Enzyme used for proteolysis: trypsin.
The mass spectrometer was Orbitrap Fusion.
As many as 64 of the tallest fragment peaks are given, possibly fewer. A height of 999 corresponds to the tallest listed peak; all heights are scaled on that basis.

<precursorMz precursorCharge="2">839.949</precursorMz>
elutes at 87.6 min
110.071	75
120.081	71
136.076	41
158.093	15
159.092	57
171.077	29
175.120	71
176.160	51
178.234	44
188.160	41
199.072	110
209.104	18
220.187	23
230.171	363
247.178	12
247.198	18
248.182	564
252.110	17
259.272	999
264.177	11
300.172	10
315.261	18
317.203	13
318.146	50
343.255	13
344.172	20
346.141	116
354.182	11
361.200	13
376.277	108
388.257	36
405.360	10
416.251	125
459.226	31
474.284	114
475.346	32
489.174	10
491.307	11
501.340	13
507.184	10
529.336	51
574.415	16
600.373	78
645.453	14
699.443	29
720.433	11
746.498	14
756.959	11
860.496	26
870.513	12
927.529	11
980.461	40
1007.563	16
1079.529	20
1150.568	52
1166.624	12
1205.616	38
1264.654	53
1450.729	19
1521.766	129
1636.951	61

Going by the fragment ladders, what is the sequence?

For precursor m/z 839.949 and charge 2+: neutral mass 1677.883 Da.

y ions in order from the C-terminus, measured from water plus a proton (19.018):
y1 175.120: +156.102 = R
y2 361.200: +186.080 = W
y3 474.284: +113.084 = L/I
y? 980.461: +506.177 = a stretch that the mass alone does not identify
y? 1079.529: +99.068 = V
y? 1150.568: +71.039 = A
MH+ minus the last y ion: 528.32 = a mass that would fit L/I + W, after taking off the terminal +229.16

b-ion ladder, read starting at the N-terminus, from a single proton (1.007):
b1 416.251: +415.244 = W with the terminal +229.16
b2 529.336: +113.085 = L/I
b3 600.373: +71.037 = A
b4 699.443: +99.070 = V
b? 870.513: +171.070 = a mass that would fit G + N
b? 927.529: +57.016 = G
b? 1205.616: +278.087 = a mass that would fit D + Y, or M + M(+15.99)
Last b ion to MH+ minus water: 455.26 = a stretch that the mass alone does not identify

What the steps support is [+229.1629]-WLAV[171.070 Da]G[278.087 Da]LWR; they leave the rest open. Read L as L or I.

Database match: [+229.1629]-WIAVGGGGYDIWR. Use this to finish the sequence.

171.070: GGG, 171.064 by calculation
278.087: YD, 278.090 by calculation
Peptide mass: 1677.883 Da (calculated).

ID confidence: 99%
Marked peaks: 175.120 -> y1, 361.200 -> y2, 474.284 -> y3, 980.461 -> y9, 1079.529 -> y10, 1150.568 -> y11, 416.251 -> b1, 529.336 -> b2, 600.373 -> b3, 699.443 -> b4, 870.513 -> b7, 927.529 -> b8, 1205.616 -> b10, 158.093 -> y1-NH3, 344.172 -> y2-NH3, 388.257 -> a1, 501.340 -> a2, 136.076 -> Y immonium, 159.092 -> W immonium, 230.171 -> tag ion